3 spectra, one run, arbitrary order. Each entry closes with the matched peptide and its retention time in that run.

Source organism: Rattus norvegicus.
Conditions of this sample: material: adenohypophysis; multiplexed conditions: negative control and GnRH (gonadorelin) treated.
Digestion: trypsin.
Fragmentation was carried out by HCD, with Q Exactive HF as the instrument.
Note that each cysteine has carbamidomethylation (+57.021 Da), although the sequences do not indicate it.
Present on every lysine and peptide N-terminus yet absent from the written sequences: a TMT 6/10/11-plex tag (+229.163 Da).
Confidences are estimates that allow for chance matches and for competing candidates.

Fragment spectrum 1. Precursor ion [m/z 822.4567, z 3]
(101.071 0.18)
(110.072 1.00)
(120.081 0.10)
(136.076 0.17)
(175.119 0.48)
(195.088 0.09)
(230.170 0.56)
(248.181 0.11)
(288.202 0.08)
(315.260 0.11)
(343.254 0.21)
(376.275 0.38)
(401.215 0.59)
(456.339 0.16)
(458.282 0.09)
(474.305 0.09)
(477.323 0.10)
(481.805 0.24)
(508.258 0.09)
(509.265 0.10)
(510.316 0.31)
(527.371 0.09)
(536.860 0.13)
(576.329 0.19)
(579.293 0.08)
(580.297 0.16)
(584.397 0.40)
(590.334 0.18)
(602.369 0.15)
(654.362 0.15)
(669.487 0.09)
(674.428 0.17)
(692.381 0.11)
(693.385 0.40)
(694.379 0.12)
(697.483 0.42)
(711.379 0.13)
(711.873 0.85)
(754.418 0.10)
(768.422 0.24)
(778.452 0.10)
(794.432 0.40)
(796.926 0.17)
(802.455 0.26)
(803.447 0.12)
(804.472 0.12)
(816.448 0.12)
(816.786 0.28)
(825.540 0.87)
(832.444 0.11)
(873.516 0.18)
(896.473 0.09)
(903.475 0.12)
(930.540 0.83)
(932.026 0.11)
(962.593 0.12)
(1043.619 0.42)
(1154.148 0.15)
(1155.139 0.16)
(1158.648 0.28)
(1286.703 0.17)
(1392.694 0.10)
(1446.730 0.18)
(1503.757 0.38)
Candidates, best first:
1. LIAGIQHGCQDIGAQSLSVLR	0.99
Peak labels:
  101.071 imm. Q
  110.072 imm. H
  175.119 y1
  195.088 internal-HG
  230.170 cleaved tag
  288.202 y2
  315.260 a1
  343.254 b1
  456.339 b2
  474.305 y4
  481.805 b7 2+
  510.316 b8 2+
  527.371 b3
  584.397 b4
  590.334 b9 2+
  654.362 b10 2+
  669.487 a5
  674.428 y6
  697.483 b5
  711.873 b11 2+
  768.422 b12 2+
  796.926 b13 2+
  816.448 p-H2O 3+
  816.786 p-NH3 3+
  825.540 b6
  832.444 b14 2+
  873.516 y8
  896.473 b15 2+
  930.540 y9
  962.593 b7
  1043.619 y10
  1158.648 y11
  1286.703 y12
  1446.730 y13
  1503.757 y14
RT: 45.9 min

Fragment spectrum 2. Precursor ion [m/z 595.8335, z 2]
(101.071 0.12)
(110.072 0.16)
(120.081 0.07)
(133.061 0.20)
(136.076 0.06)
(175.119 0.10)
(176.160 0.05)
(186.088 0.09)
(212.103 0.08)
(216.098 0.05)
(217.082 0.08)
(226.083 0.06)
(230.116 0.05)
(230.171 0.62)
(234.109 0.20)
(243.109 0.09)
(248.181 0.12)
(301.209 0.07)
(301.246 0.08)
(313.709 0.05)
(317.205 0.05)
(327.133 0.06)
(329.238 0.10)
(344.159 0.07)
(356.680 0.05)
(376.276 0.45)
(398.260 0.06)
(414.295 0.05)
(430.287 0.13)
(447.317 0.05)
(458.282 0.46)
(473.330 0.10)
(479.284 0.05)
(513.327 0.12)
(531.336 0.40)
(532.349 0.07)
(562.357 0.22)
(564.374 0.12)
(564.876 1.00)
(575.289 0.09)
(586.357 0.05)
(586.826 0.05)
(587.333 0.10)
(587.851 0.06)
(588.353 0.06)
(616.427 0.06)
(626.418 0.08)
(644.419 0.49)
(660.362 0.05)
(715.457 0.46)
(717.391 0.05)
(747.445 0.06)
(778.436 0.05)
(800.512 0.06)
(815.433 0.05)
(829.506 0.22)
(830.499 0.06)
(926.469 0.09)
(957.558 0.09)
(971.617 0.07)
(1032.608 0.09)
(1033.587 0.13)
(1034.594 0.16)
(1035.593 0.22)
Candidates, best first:
1. SITIANQTN	0.99
Peak labels:
  101.071 imm. Q
  133.061 y1
  216.098 y2-H2O
  217.082 y2-NH3
  230.171 cleaved tag
  234.109 y2
  317.205 b1
  344.159 y3-H2O
  430.287 b2
  513.327 b3-H2O
  531.336 b3
  586.826 p-H2O 2+
  616.427 a4
  644.419 b4
  715.457 b5
  829.506 b6
  957.558 b7
RT: 27.5 min

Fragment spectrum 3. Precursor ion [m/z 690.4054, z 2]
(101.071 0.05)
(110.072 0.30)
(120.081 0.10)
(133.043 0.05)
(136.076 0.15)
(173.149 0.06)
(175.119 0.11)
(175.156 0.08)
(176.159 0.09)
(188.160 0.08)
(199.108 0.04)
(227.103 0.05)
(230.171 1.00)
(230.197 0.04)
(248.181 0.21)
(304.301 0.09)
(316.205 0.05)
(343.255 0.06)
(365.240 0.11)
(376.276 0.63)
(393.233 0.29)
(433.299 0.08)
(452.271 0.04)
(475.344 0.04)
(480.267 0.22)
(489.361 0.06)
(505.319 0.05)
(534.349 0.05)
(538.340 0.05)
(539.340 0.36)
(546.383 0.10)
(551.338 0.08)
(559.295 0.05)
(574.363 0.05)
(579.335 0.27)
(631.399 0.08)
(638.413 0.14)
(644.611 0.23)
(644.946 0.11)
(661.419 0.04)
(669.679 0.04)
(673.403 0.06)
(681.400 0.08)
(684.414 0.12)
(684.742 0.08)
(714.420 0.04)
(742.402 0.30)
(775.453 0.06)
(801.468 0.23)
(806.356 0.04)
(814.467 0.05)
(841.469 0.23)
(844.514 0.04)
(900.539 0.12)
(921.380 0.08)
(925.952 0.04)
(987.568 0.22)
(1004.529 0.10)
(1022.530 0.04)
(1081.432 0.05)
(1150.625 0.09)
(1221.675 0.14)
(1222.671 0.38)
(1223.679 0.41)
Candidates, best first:
1. YSVYVYK	0.99
Peak labels:
  136.076 imm. Y
  230.171 cleaved tag
  365.240 a1
  376.276 y1
  393.233 b1
  452.271 a2
  480.267 b2
  539.340 y2
  551.338 a3
  579.335 b3
  638.413 y3
  681.400 p-H2O 2+
  742.402 b4
  801.468 y4
  841.469 b5
  900.539 y5
  987.568 y6
  1004.529 b6
RT: 38.5 min